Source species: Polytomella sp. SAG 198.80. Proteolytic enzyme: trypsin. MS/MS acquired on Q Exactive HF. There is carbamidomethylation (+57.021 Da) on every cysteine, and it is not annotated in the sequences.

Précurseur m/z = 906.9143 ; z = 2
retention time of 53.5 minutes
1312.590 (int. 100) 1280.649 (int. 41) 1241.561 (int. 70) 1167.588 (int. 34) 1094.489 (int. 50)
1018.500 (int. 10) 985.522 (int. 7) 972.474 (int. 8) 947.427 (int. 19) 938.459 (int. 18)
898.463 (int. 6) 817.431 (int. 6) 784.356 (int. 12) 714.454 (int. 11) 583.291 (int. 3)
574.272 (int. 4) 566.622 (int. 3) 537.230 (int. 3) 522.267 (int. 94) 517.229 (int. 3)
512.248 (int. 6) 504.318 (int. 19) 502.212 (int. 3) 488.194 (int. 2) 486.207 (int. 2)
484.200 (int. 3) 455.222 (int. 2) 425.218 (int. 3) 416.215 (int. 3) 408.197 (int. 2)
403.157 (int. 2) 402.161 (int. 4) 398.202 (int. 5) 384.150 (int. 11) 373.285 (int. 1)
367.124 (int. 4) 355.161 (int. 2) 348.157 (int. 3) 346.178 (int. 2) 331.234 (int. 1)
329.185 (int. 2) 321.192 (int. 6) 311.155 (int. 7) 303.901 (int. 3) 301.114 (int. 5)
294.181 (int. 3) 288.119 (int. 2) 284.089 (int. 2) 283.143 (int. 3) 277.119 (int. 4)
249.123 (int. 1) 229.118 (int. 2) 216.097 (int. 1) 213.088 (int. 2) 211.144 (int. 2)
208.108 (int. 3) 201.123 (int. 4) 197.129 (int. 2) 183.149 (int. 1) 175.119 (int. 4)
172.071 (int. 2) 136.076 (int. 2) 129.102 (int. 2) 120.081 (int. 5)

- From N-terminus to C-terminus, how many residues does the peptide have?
  The peptide is 15 residues long.

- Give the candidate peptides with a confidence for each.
  NGETVAFFYFDPYSR
Confidence: confident

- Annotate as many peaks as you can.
  F immonium 120.081
Y immonium 136.076
b2 172.071
y1 175.119
internal-TV 201.123
internal-DP 213.088
b3-NH3 284.089
internal-GET 288.119
b3 301.114
internal-PYS 348.157
b4-H2O 384.150
b4 402.161
y3 425.218
b5-NH3 484.200
y4 522.267
y6 784.356
y7 947.427
y8 1094.489
y9 1241.561
y10 1312.590

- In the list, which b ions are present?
  b2, b3 and b4.

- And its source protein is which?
  oligopeptidase A (PPAR00522_LOCUS4570, A0A7S0UST3, Polytomella parva), residues 494 to 508.